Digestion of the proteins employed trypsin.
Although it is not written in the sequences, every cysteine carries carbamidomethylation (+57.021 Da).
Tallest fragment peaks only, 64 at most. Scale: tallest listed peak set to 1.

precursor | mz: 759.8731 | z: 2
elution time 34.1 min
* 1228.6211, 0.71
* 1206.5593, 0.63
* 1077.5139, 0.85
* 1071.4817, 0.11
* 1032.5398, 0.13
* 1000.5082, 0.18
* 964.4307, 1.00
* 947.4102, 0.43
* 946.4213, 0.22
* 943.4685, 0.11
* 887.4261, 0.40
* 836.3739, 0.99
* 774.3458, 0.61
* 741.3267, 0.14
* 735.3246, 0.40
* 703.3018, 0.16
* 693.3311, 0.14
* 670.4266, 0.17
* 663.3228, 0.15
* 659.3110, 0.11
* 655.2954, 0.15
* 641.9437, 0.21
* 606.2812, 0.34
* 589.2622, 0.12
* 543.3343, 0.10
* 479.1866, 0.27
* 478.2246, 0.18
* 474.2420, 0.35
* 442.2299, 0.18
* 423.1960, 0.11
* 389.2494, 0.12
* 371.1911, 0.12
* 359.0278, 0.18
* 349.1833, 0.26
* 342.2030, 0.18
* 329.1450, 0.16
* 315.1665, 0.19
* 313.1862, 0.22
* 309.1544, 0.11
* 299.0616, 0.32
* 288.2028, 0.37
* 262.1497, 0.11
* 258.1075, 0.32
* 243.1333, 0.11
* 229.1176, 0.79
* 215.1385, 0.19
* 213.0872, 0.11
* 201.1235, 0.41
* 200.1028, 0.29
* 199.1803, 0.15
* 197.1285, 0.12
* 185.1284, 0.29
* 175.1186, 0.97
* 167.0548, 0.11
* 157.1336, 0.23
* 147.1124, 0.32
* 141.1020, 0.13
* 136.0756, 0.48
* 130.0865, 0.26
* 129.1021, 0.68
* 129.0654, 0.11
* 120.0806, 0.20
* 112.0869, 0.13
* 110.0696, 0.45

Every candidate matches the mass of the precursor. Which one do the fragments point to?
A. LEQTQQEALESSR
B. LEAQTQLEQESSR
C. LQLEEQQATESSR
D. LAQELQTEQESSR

D
The counts of b and y ions that match are 6 for A, 9 for B, 4 for C and 13 for D.

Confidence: 0.99
Ion assignments:
112.0869,imm. R-NH3
157.1336,a2+
175.1186,y1+
185.1284,b2+
262.1497,y2+
313.1862,b3+
329.1450,internal AQE
349.1833,y3+
371.1911,internal QEL
442.2299,b4+
478.2246,y4+
589.2622,y5-NH3+
606.2812,y5+
735.3246,y6+
836.3739,y7+
946.4213,y8-H2O+
947.4102,y8-NH3+
964.4307,y8+
1077.5139,y9+
1206.5593,y10+